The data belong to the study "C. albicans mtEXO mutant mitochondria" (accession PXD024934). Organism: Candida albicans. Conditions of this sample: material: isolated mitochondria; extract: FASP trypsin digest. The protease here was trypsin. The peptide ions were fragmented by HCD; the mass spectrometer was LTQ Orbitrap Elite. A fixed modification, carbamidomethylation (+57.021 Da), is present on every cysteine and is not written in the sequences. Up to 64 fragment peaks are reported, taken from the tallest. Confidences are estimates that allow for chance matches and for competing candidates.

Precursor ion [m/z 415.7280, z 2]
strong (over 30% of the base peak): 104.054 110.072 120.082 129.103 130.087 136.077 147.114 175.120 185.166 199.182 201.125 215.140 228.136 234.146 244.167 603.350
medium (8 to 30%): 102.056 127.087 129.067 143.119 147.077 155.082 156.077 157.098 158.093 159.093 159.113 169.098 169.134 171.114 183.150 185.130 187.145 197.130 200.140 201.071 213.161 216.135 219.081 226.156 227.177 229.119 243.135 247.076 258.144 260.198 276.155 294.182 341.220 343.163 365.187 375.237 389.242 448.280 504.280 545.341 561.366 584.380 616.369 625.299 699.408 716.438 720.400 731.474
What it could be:
#1 MDLNLPK (90%)
Modified residues: none
Formula: C36H63N9O11S
Calculated monoisotopic mass: 829.4368 Da
Matched intensity: 27%
Bond coverage: 4 of 6
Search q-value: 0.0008
Protein's organism: Candida albicans
Observed mass: 829.441 Da
Peaks accounted for: 147.114 is y1 | 244.167 is y2 | 584.380 is y5 | 699.408 is y6 | 247.076 is b2 | 129.103 is y1-18 | 130.087 is y1-17 | 226.156 is y2-18 | 219.081 is a2 | 104.054 is immonium M